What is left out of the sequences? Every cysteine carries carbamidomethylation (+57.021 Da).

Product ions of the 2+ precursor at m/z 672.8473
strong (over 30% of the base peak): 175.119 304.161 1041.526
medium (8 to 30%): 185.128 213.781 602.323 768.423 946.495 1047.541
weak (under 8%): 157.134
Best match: RAEQALVSADER
Confidence in the match: 90%
Modified residues: none | Theoretical neutral mass: 1343.6793 Da | Precursor error: +0.5 ppm | Share of listed intensity explained: 79% | Bond coverage: 3 of 11 | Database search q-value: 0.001 | Source protein: Uncharacterized protein (NMQ05_11275, A0ACD4B225)
Annotated peaks:
* 175.12 = y1
* 304.16 = y2
* 768.42 = b7
* 1041.53 = b10
* 157.13 = internal-AL-CO
* 185.13 = internal-AL

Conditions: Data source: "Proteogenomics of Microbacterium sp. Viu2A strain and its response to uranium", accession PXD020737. The sample under study is from Microbacterium sp. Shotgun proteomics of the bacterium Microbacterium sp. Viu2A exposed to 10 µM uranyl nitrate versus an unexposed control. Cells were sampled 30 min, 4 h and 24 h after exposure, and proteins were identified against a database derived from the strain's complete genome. Sample conditions: strain: Viu2A. The peptides come from proteins digested with trypsin. Spectra from Q Exactive HF.